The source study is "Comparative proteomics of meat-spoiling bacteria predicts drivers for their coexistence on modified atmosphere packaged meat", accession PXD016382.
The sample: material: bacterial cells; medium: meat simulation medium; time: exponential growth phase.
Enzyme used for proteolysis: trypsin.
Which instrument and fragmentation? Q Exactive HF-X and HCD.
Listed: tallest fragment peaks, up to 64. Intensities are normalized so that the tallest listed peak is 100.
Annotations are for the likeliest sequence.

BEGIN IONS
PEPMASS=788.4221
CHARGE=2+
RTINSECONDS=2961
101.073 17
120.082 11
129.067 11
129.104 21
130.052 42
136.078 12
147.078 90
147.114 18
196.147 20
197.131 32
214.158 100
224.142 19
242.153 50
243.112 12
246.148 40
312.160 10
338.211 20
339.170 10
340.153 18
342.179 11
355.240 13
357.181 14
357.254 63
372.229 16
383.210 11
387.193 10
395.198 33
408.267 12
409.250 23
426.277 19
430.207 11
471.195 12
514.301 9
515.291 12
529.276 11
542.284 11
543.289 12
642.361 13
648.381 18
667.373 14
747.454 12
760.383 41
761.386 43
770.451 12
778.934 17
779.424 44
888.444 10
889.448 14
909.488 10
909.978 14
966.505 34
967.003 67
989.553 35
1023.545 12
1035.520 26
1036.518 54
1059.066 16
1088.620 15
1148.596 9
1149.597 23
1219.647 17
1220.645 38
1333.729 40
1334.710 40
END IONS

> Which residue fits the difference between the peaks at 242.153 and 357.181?
Spacing 115.028 -> aspartate (D), residue mass 115.027.

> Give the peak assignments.
147.114 is y1 +K | 357.254 is y3 +PL | 648.381 is y5 +YQ | 747.454 is y6 +V | 989.553 is y8 +NQ | 1088.620 is y9 +V | 242.153 is b2 +QI | 357.181 is b3 +D | 129.104 is y1-H2O | 224.142 is b2-H2O | 339.170 is b3-H2O | 340.153 is b3-NH3 | 471.195 is b4-NH3 | 101.073 is a1 | 214.158 is a2 | 779.424 is precursor-H2O²⁺ | 342.179 is internal VNQ | 136.078 is Y immonium

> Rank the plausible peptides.
* QIDMVNQVYQPLK (confidence 0.99)

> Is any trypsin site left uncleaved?
No.

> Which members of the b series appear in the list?
b2 and b3.

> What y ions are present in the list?
y1, y3, y5, y6, y8 and y9.

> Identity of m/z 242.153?
mz=242.153; ion=b2; description=the first 2 residues (QI), charge 1+